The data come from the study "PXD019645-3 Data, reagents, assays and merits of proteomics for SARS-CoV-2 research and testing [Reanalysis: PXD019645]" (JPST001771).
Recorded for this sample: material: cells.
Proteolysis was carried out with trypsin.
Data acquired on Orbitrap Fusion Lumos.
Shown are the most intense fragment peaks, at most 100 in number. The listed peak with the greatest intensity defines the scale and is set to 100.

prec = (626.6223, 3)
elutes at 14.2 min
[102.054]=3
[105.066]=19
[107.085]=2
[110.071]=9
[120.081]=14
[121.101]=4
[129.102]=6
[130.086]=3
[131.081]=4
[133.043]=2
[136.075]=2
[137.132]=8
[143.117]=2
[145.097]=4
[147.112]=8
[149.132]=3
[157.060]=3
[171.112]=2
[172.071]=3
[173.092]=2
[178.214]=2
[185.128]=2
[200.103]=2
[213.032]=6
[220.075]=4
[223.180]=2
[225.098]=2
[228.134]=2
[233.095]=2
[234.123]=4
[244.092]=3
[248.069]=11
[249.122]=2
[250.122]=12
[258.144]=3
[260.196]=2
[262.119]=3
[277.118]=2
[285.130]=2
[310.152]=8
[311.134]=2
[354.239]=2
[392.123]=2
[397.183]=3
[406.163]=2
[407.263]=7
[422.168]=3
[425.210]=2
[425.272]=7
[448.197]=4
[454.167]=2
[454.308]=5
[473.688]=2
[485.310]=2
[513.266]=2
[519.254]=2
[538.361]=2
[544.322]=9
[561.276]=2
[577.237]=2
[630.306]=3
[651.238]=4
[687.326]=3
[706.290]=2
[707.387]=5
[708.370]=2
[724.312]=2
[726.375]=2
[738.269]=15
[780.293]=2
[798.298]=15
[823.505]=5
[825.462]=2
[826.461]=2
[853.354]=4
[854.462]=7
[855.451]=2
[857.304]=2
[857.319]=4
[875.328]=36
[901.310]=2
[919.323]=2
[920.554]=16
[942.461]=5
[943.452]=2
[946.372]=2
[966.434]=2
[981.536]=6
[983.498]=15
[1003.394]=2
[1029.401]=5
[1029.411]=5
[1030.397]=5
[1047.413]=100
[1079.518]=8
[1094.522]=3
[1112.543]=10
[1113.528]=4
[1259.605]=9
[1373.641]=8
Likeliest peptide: SC(+57.02)SGINFEEFYHFLK
Confidence in the match: 99%
Mods: carbamidomethylation on C2 | Formula: C87H120N20O25S | Error: -0.2 ppm | Explained intensity: 27% | Measured neutral mass: 1876.845 Da
Assignments:
* 102.05 = Imm-E
* 110.07 = Imm-H
* 120.08 = Imm-F
* 129.10 = y1-H2O
* 130.09 = y1-NH3
* 133.04 = Imm-C(cam)
* 136.08 = Imm-Y
* 147.11 = y1
* 220.08 = a2
* 248.07 = b2
* 258.14 = int SGI
* 260.20 = y2
* 392.12 = b4
* 406.16 = int FEE
* 407.26 = y3
* 448.20 = int FYH
* 544.32 = y4
* 561.28 = int YHFL
* 577.24 = int EFYH
* 630.31 = y9^2+
* 687.33 = y10^2+
* 707.39 = y5
* 854.46 = y6
* 983.50 = y7
* 1094.52 = y8-H2O
* 1112.54 = y8
* 1259.61 = y9
* 1373.64 = y10